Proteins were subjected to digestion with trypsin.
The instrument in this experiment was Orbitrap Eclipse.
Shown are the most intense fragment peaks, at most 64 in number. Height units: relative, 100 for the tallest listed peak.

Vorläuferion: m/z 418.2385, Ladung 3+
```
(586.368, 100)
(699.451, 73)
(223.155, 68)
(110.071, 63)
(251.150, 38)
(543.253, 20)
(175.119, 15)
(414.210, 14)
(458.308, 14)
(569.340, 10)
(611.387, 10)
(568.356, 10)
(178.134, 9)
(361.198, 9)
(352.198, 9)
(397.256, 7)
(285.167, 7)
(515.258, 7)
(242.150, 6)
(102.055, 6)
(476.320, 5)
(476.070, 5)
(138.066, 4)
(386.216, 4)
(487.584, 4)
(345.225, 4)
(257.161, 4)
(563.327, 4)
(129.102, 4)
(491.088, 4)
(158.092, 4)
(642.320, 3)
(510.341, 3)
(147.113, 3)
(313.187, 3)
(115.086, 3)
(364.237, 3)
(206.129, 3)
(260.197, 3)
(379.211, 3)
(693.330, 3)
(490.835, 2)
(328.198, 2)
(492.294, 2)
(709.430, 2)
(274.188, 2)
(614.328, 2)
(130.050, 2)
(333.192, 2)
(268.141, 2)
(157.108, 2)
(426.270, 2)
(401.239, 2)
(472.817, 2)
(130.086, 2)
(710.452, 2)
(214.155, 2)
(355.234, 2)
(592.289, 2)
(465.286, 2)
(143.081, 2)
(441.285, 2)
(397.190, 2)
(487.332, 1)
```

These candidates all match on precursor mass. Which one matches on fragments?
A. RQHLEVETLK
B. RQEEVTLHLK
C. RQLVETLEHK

B; RQEEVTLHLK. Per candidate, the matched b and y ions number 3 for A, 10 for B and 2 for C.

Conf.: 99%
Annotated peaks: imm. E = 102.055; imm. H = 110.071; y1-H2O = 129.102; y1-NH3 = 130.086; y1 = 147.113; y2 = 260.197; b2-NH3 = 268.141; b2 = 285.167; int(TLH) = 352.198; int(LHL) = 364.237; a3 = 386.216; y3 = 397.256; b3 = 414.210; y4 = 510.341; a4 = 515.258; b4 = 543.253; y5 = 611.387; a5 = 614.328; b5 = 642.320; y6 = 710.452
Likely also present: HIQLAVR (2+, m/z 418.76): y1 = 175.119; b2 = 251.150; y2 = 274.188; y3 = 345.225; b3 = 379.211; y4 = 458.308; b4 = 492.294; b5 = 563.327; y5 = 586.368; y6 = 699.451